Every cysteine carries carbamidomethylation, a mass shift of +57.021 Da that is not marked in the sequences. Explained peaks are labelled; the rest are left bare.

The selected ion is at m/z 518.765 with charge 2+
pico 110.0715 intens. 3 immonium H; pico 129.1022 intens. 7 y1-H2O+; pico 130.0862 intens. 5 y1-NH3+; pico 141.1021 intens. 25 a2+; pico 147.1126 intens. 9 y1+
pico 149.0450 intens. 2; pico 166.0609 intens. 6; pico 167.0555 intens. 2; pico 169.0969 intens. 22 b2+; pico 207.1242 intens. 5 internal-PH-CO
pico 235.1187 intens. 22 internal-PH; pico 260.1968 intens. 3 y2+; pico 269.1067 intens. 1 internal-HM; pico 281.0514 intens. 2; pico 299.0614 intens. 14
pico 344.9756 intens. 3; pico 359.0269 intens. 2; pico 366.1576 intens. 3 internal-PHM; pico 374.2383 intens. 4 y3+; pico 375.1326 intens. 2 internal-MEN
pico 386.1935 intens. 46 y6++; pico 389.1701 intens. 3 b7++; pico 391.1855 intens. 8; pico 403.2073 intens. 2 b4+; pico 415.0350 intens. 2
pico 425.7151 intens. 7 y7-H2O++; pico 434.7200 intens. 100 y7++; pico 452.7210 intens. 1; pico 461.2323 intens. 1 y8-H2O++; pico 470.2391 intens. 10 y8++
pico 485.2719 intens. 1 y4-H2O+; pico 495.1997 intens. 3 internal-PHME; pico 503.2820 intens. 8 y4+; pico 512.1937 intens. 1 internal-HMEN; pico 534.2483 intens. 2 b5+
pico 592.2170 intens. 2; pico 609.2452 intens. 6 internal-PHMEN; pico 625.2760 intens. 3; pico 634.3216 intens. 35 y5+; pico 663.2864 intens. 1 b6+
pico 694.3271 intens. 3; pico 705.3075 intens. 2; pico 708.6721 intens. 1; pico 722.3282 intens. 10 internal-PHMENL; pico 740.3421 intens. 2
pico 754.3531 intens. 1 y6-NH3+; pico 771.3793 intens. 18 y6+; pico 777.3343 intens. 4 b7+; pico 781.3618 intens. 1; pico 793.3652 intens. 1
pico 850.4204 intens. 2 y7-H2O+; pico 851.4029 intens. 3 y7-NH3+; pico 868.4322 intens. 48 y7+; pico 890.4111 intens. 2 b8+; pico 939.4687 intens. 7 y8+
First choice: PAPHMENLK (confidence 0.99)
Calculated mass: 1035.5172 Da
Share of listed intensity explained: 88%
Bond coverage: 8 of 8
Protein: Kinetochore-associated protein NSL1 homolog (NSL1, Q96IY1)
Protein's organism: Homo sapiens
Precursor neutral mass: 1035.515 Da
Residues whose order the peaks leave open: none

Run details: Taxonomy: Homo sapiens. Fragmentation was carried out by HCD.